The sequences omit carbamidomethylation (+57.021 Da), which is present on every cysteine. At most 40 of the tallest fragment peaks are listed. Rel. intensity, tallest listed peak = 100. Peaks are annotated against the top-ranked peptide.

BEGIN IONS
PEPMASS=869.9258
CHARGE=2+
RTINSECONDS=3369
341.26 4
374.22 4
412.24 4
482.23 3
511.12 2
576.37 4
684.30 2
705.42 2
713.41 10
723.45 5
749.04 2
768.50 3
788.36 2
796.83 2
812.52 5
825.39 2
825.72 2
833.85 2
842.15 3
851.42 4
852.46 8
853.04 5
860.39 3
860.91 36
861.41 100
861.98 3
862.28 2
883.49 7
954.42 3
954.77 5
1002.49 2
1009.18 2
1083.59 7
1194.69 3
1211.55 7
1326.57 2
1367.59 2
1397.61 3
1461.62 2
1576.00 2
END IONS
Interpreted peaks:
- y3-NH3, 374.22
- b4-NH3, 412.24
- b5-NH3, 511.12
- y5, 576.37
- y6, 713.41
- b7-NH3, 768.50
- y7, 812.52
- precursor-H2O²⁺, 861.41
- y8, 883.49
- y9, 954.42
- y10, 1083.59
- y11-NH3, 1194.69
- y11, 1211.55
Likeliest peptide: QNEGVQEAAVHNALMK - 99%
Theoretical neutral mass: 1737.8468 Da
Matched intensity: 59%
Protein: Clathrin heavy chain (AB1Y20_005212, A0AB34J4Q6)
Protein's organism: Prymnesium parvum
Measured neutral mass: 1737.837 Da
Order taken from the database: Q1-V5, N12-K16

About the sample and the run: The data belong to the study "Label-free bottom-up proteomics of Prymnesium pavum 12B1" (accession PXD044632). Sampled organism(s): Prymnesium parvum. Sample conditions: strain: 12B1; material: lyophilized cell pellet; extract: tryptic peptides (urea/SDS lysate). Digestion protease: trypsin. Precursors were fragmented using CID; instrument: Orbitrap Fusion. The fragment scans are low resolution (about ±0.5 m/z).